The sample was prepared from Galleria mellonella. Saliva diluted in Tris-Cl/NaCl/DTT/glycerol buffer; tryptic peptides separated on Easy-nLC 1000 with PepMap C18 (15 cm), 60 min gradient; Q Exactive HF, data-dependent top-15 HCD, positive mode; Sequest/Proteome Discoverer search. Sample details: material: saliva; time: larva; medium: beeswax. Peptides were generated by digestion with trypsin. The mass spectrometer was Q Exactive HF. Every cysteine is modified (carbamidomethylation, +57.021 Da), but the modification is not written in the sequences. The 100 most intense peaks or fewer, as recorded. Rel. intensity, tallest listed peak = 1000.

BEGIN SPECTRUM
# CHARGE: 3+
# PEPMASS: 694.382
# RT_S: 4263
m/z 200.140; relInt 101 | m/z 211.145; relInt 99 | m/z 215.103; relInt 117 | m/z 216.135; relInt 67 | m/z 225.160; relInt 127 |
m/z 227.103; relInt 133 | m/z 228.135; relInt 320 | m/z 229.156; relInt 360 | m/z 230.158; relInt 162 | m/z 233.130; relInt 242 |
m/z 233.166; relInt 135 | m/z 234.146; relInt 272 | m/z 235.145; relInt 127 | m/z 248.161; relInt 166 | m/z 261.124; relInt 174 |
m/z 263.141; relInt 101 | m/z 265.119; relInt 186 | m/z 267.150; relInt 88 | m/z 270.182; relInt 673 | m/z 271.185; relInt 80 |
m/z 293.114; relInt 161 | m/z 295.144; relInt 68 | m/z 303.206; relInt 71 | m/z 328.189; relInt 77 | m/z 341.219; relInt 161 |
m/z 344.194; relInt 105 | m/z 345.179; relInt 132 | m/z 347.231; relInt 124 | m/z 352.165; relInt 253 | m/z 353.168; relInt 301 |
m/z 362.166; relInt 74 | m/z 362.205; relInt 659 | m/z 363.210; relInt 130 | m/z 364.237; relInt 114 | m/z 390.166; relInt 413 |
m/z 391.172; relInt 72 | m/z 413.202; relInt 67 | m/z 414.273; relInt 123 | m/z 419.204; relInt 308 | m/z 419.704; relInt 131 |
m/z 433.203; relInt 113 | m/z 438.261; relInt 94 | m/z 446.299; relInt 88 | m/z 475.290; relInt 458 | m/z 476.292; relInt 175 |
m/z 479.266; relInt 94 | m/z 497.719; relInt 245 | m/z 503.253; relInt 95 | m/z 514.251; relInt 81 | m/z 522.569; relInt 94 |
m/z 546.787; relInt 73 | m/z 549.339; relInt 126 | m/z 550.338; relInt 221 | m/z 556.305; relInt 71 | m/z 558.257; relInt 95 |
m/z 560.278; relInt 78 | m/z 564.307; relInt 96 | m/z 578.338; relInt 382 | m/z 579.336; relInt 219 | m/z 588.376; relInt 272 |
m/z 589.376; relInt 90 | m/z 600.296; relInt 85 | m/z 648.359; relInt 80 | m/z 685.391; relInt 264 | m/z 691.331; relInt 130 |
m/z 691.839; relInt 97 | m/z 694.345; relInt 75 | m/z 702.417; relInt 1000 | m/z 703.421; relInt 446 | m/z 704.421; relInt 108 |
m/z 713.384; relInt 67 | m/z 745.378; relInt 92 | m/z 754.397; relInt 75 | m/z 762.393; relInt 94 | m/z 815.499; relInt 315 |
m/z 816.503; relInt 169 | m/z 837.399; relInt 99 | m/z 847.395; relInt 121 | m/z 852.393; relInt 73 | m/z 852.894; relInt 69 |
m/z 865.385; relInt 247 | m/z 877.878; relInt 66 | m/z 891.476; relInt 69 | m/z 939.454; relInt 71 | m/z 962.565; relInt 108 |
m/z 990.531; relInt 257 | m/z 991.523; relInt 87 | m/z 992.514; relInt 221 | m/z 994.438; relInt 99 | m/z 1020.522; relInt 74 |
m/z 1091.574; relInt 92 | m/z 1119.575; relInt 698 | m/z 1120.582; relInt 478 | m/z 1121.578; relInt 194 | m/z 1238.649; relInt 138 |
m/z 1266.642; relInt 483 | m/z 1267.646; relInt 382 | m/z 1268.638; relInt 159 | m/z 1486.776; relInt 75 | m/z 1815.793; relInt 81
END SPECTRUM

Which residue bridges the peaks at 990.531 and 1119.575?
It works out to 129.044, which fits glutamate (E) (residue mass 129.043).

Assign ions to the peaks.
- 248.161: y2
- 362.205: y3
- 475.290: y4
- 588.376: y5
- 702.417: y6
- 815.499: y7
- 962.565: y8
- 215.103: b2
- 328.189: b3
- 578.338: b5
- 438.261: b8 2+
- 990.531: b9
- 1119.575: b10
- 1266.642: b11
- 344.194: y3-H2O
- 345.179: y3-NH3
- 685.391: y6-NH3
- 1486.776: y13-NH3
- 550.338: a5
- 1091.574: a10
- 1238.649: a11
- 341.219: internal INL
- 364.237: internal ILH
- 413.202: internal PLSD
- 479.266: internal DILH
- 363.210: y3 M+1
- 476.292: y4 M+1
- 579.336: b5 M+1
- 589.376: y5 M+1
- 703.421: y6 M+1
- 704.421: y6 M+2
- 816.503: y7 M+1
- 1120.582: b10 M+1
- 1121.578: b10 M+2
- 1267.646: b11 M+1
- 1268.638: b11 M+2

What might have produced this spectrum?
VDILHPLSDEFINLINTK - secure

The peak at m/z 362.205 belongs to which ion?
Ion y3 is the peak at m/z 362.205: the last 3 residues (NTK), charge 1+.

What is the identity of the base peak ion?
The ion y6 gives the peak at m/z 702.417; it corresponds to the last 6 residues (NLINTK), charge 1+.